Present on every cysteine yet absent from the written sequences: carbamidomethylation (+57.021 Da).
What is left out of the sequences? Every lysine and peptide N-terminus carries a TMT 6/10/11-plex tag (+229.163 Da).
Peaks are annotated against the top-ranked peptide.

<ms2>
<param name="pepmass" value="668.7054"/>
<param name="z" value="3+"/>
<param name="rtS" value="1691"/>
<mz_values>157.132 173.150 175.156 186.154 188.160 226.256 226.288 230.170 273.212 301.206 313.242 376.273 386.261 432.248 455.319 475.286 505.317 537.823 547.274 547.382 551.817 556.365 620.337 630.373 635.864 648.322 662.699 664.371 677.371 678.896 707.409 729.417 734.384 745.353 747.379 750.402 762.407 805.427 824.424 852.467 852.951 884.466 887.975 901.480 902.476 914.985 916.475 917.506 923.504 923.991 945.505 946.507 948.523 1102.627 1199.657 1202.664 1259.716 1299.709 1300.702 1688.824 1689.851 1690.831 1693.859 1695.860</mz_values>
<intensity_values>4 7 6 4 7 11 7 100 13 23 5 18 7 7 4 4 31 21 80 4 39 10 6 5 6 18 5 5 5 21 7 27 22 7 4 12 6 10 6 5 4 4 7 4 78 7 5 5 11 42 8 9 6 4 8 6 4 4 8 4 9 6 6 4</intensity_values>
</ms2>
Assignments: 376.273 is y(1) | 505.317 is y(2) | 620.337 is y(3) | 677.371 is y(4) | 734.384 is y(5) | 805.427 is y(6) | 902.476 is y(7) | 1259.716 is y(8) | 630.373 is y(8)++ | 678.896 is y(9)++ | 729.417 is y(10)++ | 852.467 is y(12)++ | 301.206 is b(1) | 432.248 is b(2) | 547.274 is b(3) | 648.322 is b(4) | 1102.627 is b(6) | 551.817 is b(6)++ | 635.864 is b(8)++ | 664.371 is b(9)++ | 750.402 is b(11)++ | 884.466 is y(7)-H2O | 273.212 is a(1) | 662.699 is parent-H2O+++ | 455.319 is PK internal | 556.365 is TPK internal | 230.170 is whole tag
Plausible peptides:
* AMDTPKPAGGDEK 0.99
Modified residues: only the fixed ones
Monoisotopic mass: 2003.0966 Da
Intensity explained: 67%
Bond coverage: 12 of 12
Neutral mass: 2003.094 Da
Stretches of unproven order: none

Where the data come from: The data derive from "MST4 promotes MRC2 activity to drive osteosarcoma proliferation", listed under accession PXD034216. The analysed material came from Homo sapiens. Sample details: strain: SaOS-2; material: osteosarcoma cells; tmt mix: MST4 overexpression and empty vector control, three replicates each. Peptides were generated by digestion with trypsin. Instrument: Orbitrap Fusion, HCD.